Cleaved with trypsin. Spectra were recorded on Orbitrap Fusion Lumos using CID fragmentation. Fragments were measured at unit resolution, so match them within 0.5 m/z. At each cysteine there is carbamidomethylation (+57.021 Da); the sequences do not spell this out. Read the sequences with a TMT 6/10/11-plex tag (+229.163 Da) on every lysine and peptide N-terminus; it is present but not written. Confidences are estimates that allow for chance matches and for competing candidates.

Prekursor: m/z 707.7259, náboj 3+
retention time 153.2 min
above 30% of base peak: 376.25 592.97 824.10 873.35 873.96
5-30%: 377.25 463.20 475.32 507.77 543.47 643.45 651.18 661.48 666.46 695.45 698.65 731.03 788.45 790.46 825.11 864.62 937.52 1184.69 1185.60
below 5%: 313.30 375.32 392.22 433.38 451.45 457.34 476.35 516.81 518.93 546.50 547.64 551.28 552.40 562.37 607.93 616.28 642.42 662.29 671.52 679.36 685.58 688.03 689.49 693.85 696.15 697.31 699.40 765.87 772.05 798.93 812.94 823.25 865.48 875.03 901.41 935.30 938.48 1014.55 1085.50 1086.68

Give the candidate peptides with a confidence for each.
- TNPDMLLAVFEDAVK (99%)

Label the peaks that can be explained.
y1 +K (376.25); y2 +V (475.32); y3 +A (546.50); y4 +D (661.48); y5 +E (790.46); y6 +F (937.52); y7 2+ +V (518.93); b6 (901.41); b7 +L (1014.55); b7 2+ (507.77); b8 2+ +A (543.47); b9 +V (1184.69); b9 2+ (592.97); b10 2+ +F (666.46); b11 2+ +E (731.03); b13 2+ +DA (824.10); b14 2+ +V (873.35); y2-H2O (457.34); y4-H2O (643.45); b5 or b12 2+ (788.45); y1 isotope (377.25); y2 isotope (476.35); y4 isotope (662.29); y6 isotope (938.48); b9 isotope (1185.60)

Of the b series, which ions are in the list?
b6, b7, b8, b9, b10, b11, b13 and b14.